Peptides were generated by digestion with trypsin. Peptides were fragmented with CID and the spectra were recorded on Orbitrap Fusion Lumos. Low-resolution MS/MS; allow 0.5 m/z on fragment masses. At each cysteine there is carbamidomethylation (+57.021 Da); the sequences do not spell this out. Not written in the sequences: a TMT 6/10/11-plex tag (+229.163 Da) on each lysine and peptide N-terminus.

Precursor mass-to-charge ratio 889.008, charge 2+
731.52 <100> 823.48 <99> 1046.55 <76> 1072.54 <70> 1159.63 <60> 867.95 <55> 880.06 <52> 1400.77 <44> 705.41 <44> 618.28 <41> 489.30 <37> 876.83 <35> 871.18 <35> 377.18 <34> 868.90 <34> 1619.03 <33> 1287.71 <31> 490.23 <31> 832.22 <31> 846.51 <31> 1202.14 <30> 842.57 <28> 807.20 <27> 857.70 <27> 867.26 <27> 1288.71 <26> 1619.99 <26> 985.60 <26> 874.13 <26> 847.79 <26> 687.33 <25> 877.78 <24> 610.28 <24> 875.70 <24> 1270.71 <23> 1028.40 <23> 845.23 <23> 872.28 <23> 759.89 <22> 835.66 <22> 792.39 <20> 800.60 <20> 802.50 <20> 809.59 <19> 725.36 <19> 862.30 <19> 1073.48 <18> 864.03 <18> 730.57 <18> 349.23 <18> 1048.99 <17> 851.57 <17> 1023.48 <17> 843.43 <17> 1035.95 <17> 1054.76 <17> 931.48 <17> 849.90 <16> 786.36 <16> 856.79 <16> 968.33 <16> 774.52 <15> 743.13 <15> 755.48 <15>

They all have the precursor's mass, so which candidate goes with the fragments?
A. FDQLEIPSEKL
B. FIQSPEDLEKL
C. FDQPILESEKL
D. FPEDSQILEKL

Candidate B. Counting the matched b and y ions gives 11 for A, 15 for B, 9 for C and 9 for D.

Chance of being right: 99%
Fragment matches: a1 = 349.23; b1 = 377.18; y2 = 489.30; b3 or y3 = 618.28; b4-H2O = 687.33; b4 = 705.41; y4 = 731.52; b5 = 802.50; b10²⁺ = 823.48; y5 = 846.51; prec-H2O²⁺ = 880.06; b6 = 931.48; b7 = 1046.55; y7 = 1072.54; y7+i = 1073.48; y8 = 1159.63; y9-NH3 or b9-H2O = 1270.71; y9 = 1287.71; y10 = 1400.77